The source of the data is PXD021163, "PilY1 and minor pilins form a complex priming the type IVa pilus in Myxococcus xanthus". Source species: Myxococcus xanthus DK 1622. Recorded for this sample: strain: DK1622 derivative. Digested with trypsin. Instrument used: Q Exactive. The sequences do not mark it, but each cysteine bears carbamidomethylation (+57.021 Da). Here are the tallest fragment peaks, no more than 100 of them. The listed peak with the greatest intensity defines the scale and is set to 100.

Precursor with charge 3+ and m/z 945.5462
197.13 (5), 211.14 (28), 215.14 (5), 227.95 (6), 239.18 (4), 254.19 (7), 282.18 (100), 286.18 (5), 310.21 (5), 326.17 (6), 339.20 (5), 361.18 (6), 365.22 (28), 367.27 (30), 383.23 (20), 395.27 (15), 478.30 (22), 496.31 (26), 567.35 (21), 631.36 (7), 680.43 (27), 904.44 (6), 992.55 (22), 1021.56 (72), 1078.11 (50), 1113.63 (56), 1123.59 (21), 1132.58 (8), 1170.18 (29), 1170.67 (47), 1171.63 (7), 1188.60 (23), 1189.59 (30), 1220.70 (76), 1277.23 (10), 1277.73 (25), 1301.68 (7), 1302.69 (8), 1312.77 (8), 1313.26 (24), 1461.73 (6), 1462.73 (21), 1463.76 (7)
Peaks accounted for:
- 197.13: internal PV
- 211.14: b2+
- 215.14: internal IT
- 254.19: a3+
- 282.18: b3+
- 286.18: internal AIT
- 310.21: internal PVL
- 367.27: a4+
- 383.23: internal PAIT
- 395.27: b4+
- 478.30: b5-H2O+
- 496.31: b5+
- 567.35: internal PAITLA
- 680.43: b7+
- 992.55: y9+
- 1021.56: y19++
- 1078.11: y20++
- 1113.63: y21++
- 1123.59: y10+
- 1220.70: y23++
- 1277.23: y24++
- 1277.73: y24++ iso1
Suggested sequence: LPAITLALPERPVLGGIMGGLSVQYLR, 90%
Bonds covered: 9 of 26
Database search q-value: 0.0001
Protein: Organic solvent tolerance protein (MXAN_2708, Q1D8U8)
Precursor neutral mass: 2833.617 Da
Stretches of unproven order: L1-P2, P9-I17, G19-R27